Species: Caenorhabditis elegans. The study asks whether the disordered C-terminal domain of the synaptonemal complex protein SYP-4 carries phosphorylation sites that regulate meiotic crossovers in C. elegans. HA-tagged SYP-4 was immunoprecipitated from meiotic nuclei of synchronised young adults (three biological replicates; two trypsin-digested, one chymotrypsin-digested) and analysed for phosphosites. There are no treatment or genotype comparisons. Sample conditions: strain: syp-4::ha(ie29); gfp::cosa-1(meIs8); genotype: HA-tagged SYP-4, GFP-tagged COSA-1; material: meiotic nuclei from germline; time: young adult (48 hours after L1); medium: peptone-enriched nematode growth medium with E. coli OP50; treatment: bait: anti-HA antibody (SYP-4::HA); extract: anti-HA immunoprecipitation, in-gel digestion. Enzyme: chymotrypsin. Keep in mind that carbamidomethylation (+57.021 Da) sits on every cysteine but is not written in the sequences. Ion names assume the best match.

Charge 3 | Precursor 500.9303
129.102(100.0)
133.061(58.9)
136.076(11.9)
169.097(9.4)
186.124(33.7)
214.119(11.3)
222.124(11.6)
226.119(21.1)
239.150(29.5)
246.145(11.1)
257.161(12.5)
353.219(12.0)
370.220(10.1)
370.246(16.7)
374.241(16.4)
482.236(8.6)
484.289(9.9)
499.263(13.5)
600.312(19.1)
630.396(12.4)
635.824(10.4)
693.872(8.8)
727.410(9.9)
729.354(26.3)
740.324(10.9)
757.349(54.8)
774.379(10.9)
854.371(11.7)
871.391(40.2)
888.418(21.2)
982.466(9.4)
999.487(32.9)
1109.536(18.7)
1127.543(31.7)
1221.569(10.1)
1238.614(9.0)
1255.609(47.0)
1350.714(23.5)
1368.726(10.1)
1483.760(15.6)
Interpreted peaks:
m/z 133.061: y1 +N
m/z 246.145: y2 +L
m/z 374.241: y3 +K
m/z 630.396: y5 +KQ
m/z 693.872: y11^2+
m/z 214.119: b2 +NV
m/z 370.220: b3 +R
m/z 499.263: b4 +E
m/z 757.349: b6 +EE
m/z 871.391: b7 +N
m/z 999.487: b8 +K
m/z 1127.543: b9 +Q
m/z 1368.726: b11 +KL
m/z 484.289: y4-H2O
m/z 727.410: y6-NH3
m/z 635.824: y10-NH3^2+
m/z 482.236: b4-NH3
m/z 740.324: b6-NH3
m/z 854.371: b7-NH3
m/z 982.466: b8-NH3
m/z 1109.536: b9-H2O
m/z 1238.614: b10-NH3
m/z 1350.714: b11-H2O
m/z 186.124: a2
m/z 729.354: a6
m/z 257.161: int. KQ
m/z 370.246: int. QKL
Likeliest peptide: NVREEENKQKLN
How sure: 99%
Modifications: none
Intensity explained: 62%
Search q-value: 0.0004
Taxon: Caenorhabditis elegans
Precursor neutral mass: 1499.769 Da
Cleavage: one end was not made by the enzyme
Order not shown by the fragments: none